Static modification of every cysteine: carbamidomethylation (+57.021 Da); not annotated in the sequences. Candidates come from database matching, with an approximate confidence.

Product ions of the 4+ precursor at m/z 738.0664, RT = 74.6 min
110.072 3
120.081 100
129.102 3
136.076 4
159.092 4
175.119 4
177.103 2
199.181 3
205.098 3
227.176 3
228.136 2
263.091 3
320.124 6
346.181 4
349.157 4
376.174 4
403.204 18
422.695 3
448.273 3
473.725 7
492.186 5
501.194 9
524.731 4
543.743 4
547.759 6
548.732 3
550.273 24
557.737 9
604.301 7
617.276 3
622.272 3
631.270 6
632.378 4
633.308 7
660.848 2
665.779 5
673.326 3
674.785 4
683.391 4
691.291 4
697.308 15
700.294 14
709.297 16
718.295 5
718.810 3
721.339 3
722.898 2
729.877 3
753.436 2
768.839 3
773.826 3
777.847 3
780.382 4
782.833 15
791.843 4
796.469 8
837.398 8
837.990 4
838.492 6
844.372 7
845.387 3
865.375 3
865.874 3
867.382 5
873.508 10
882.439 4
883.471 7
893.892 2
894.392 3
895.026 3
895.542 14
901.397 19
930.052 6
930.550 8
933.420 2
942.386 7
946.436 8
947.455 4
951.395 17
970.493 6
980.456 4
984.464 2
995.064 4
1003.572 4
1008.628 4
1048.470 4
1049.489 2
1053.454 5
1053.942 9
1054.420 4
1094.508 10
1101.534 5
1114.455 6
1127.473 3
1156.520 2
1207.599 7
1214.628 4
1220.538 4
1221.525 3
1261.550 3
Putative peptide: EGHHSSHNDIFSSFFGDFGFM[Oxidation]FGGNR [0.99]
Modifications: oxidation on M21 | Chemical formula: C132H173N37O40S | Monoisotopic mass: 2948.2361 Da | Share of listed intensity explained: 59% | Cleavages seen: 16 of 25
Peak annotations: 110.072 H immonium, 120.081 F immonium, 175.119 y1, 177.103 internal-FG-CO, 205.098 internal-FG, 320.124 internal-FGD, 346.181 y3, 349.157 y6 2+, 403.204 y4, 422.695 y7 2+, 492.186 b9-H2O 2+, 501.194 b9 2+, 524.731 y9 2+, 548.732 b10-H2O 2+, 550.273 y5, 557.737 b10 2+, 622.272 b11-H2O 2+, 631.270 b11 2+, 633.308 y6-CH4SO, 665.779 b12-H2O 2+, 674.785 b12 2+, 697.308 y6, 709.297 b13-H2O 2+, 718.295 b13 2+, 780.382 y7-CH4SO, 782.833 b14-H2O 2+, 791.843 b14 2+, 837.398 y8-CH4SO, 844.372 y7, 865.375 b15 2+, 865.874 b15 2+ iso1, 893.892 b16 2+, 894.392 b16 2+ iso1, 901.397 y8, 942.386 b17-H2O 2+, 951.395 b17 2+, 984.464 y9-CH4SO, 1048.470 y9, 1053.454 b19 2+, 1114.455 b10, 1156.520 y11-CH4SO, 1220.538 y11, 1261.550 b11
Another precursor seems to contribute: MMLMSPLTSYFR, charge 2, m/z 738.86; its peaks: 263.091 b2, 376.174 b3, 673.326 y5, 883.471 y7, 970.493 y8, 1101.534 y9, 1214.628 y10

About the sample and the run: The sample analysed here came from Scophthalmus maximus. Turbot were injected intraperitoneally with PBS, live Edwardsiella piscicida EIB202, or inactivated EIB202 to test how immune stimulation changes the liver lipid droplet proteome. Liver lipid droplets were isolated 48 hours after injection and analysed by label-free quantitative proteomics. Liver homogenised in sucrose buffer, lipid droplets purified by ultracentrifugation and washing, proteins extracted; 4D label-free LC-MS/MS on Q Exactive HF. Recorded for this sample: material: liver lipid droplets; time: 48 hours post-injection; treatment: PBS injection (control). Protease: trypsin. Instrument: Q Exactive HF; fragmentation: HCD.